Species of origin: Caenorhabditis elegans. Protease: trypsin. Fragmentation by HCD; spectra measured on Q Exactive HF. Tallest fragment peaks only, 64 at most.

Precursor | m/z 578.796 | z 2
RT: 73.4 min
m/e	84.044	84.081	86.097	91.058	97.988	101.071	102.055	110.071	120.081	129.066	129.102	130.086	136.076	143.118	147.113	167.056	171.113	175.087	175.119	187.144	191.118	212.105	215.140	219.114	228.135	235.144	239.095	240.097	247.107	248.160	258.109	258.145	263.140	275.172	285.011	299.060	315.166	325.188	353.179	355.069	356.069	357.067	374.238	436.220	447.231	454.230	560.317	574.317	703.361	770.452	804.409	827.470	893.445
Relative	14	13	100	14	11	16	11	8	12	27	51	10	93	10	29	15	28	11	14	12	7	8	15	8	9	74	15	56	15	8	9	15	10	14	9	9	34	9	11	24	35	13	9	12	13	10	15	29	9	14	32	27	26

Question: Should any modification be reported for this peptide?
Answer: Yes. The peptide carries the following: cyclisation to pyroglutamate on the N-terminus.

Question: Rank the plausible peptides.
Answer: (pyro)-QQLTEAEVQK [firm]

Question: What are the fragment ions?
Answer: a1 at 84.044, imm. K-NH3 at 84.081, imm. L/I at 86.097, imm. Q at 101.071, imm. E at 102.055, y1-H2O at 129.102, y1-NH3 at 130.086, y1 at 147.113, a2 at 212.105, b2 at 240.097, y2-NH3 at 258.145, y2 at 275.172, a3 at 325.188, b3 at 353.179, y3 at 374.238, b4-H2O at 436.220, b4 at 454.230, y5 at 574.317, y6 at 703.361, y7 at 804.409

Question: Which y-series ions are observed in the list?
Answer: y1, y2, y3, y5, y6 and y7.

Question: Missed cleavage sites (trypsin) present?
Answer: There are none.

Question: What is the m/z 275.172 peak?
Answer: It is y2 at m/z 275.172: the last 2 residues (QK), charge 1+.